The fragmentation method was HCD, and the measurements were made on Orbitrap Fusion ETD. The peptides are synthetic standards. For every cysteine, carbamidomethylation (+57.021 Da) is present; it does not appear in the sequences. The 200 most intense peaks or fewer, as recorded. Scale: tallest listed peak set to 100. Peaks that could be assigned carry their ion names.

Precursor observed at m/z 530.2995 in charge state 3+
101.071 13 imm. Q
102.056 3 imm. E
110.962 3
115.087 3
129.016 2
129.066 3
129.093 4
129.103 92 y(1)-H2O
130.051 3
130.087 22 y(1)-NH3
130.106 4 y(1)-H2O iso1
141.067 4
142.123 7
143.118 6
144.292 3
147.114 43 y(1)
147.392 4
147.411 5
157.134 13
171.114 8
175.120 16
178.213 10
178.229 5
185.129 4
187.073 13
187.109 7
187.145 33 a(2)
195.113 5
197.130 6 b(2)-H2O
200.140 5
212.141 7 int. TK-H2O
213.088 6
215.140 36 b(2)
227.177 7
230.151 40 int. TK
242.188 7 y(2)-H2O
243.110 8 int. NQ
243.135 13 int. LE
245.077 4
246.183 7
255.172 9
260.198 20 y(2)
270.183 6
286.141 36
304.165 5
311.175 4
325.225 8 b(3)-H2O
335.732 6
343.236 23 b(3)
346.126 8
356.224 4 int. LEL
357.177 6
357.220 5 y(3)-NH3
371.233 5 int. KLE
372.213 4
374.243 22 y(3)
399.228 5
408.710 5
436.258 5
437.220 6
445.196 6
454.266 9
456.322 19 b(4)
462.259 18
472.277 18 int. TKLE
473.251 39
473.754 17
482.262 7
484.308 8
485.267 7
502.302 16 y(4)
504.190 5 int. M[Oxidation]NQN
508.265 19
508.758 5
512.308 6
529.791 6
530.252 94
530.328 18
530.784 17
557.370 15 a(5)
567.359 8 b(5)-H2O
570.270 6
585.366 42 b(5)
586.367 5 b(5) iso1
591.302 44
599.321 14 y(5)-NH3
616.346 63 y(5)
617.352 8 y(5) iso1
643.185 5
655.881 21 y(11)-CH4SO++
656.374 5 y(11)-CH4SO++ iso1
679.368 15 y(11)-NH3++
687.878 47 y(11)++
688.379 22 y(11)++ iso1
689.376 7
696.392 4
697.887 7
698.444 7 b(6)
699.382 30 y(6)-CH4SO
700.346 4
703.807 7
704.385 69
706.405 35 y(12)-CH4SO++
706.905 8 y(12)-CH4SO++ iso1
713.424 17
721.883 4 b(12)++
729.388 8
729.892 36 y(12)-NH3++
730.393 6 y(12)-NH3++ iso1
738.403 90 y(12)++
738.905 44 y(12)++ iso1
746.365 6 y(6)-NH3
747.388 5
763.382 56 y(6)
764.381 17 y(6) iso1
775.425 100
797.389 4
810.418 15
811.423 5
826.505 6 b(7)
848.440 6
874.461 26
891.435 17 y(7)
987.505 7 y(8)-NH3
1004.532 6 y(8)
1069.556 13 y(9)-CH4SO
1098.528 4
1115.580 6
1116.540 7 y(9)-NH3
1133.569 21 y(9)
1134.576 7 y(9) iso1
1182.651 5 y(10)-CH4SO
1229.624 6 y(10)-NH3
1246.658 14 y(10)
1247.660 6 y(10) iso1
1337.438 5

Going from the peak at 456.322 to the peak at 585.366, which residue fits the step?
The match is glutamate (E): gap 129.044, residue mass 129.043.

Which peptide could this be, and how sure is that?
ITKLELQM[Oxidation]NQNIK
Posterior probability: 0.99